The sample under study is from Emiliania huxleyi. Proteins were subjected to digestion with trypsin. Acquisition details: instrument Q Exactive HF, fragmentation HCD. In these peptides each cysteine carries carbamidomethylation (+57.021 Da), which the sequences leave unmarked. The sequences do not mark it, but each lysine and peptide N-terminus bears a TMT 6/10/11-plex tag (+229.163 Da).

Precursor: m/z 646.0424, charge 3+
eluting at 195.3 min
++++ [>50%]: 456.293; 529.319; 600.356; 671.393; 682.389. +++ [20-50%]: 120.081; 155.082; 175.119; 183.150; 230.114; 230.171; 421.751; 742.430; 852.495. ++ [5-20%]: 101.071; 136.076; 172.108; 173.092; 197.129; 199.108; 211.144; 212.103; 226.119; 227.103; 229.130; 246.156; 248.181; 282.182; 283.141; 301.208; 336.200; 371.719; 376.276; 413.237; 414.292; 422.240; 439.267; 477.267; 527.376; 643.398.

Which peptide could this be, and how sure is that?
- ALDAAATQLGLPEPLAR, probability 0.99

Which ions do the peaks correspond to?
Q immonium 101.071; internal AT-H2O 155.082; internal AT 173.092; y1 175.119; internal LP-CO 183.150; internal PE-CO 199.108; internal LP 211.144; internal TQ-H2O 212.103; internal PE 227.103; y2-NH3 229.130; internal TQ 230.114; cleaved tag 230.171; y2 246.156; internal PLA 282.182; b1 301.208; b2 414.292; y4-NH3 439.267; y4 456.293; b3 529.319; b4 600.356; a5 643.398; b5 671.393; y6 682.389; b6 742.430; y8 852.495

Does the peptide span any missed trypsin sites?
No site was missed.

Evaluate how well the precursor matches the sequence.
Against the calculated m/z of 646.0403, the error is +3.2 ppm.